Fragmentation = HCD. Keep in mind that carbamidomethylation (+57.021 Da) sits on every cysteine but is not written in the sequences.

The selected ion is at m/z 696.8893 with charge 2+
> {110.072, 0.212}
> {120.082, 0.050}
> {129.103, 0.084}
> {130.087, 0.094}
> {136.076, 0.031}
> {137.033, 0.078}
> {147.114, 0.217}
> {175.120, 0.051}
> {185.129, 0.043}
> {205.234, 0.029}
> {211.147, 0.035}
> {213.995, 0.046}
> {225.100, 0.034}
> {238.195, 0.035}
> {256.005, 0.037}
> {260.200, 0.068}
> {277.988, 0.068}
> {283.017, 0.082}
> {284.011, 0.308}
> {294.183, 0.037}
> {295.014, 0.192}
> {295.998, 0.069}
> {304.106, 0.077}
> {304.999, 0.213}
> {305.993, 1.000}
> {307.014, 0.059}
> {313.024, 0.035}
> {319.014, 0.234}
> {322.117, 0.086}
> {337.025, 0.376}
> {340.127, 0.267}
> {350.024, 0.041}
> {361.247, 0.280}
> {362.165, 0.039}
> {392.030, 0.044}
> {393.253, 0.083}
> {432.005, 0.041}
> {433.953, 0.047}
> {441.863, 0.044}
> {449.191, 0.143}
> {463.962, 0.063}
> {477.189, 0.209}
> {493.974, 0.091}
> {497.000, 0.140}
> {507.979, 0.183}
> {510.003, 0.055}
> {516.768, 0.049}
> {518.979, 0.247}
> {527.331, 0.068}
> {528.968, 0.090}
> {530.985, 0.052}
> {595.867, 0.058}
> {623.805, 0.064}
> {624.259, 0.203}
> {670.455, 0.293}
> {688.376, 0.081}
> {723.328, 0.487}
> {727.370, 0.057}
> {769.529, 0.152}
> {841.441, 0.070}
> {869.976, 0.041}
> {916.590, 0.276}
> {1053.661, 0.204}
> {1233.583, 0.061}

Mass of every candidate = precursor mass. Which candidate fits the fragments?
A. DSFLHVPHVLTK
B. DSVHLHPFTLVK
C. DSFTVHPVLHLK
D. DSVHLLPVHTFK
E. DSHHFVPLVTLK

E

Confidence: secure
Matched peaks: imm H = 110.072, imm F = 120.082, y(1)-H2O = 129.103, y(1)-NH3 = 130.087, y(1) = 147.114, int(PL) = 211.147, int(SH) = 225.100, y(2) = 260.200, b(3)-H2O = 322.117, b(3) = 340.127, y(3) = 361.247, b(6)²⁺ = 362.165, a(4) = 449.191, b(4) = 477.189, b(9)²⁺ = 516.768, y(9)²⁺ = 527.331, y(10)²⁺ = 595.867, b(5) = 624.259, y(6) = 670.455, precursor-NH3²⁺ = 688.376, b(6) = 723.328, y(7) = 769.529, y(8) = 916.590, y(9) = 1053.661